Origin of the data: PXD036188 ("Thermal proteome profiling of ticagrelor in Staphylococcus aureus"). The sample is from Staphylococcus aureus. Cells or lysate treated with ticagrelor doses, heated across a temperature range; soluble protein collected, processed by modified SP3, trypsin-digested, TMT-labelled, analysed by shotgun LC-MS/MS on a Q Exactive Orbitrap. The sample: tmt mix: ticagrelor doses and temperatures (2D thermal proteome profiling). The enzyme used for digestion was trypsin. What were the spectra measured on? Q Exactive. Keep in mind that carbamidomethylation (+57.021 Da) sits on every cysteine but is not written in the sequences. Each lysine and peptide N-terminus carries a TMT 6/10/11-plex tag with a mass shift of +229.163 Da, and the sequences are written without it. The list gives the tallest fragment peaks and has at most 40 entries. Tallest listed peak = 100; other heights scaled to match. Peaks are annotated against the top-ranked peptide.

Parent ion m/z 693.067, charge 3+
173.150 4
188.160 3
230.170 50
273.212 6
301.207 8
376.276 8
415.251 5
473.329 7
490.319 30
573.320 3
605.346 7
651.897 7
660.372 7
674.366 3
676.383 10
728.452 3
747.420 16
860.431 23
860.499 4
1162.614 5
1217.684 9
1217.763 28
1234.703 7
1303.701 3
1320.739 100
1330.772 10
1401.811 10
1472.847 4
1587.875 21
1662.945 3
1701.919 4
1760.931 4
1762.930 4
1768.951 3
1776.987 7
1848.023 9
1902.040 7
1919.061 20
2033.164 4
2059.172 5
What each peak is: 376.276 -> y1; 490.319 -> y2; 605.346 -> y3; 676.383 -> y4; 747.420 -> y5; 860.499 -> y6; 1217.763 -> y7; 1662.945 -> y12; 1776.987 -> y13; 301.207 -> b1; 415.251 -> b2; 573.320 -> b4; 674.366 -> b5; 860.431 -> b7; 1217.684 -> b8; 1330.772 -> b9; 1401.811 -> b10; 1472.847 -> b11; 1587.875 -> b12; 1701.919 -> b13; 273.212 -> a1; 230.170 -> intact tag
Peptide: ANGTTADKIAADNK
Estimated confidence: 0.99
Modifications: only the fixed ones; Chemical formula: C80[13C]12H156N21[15N]3O29; Matched intensity: 57%; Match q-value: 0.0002; Residues whose order the peaks leave open: G3-T4, A6-D7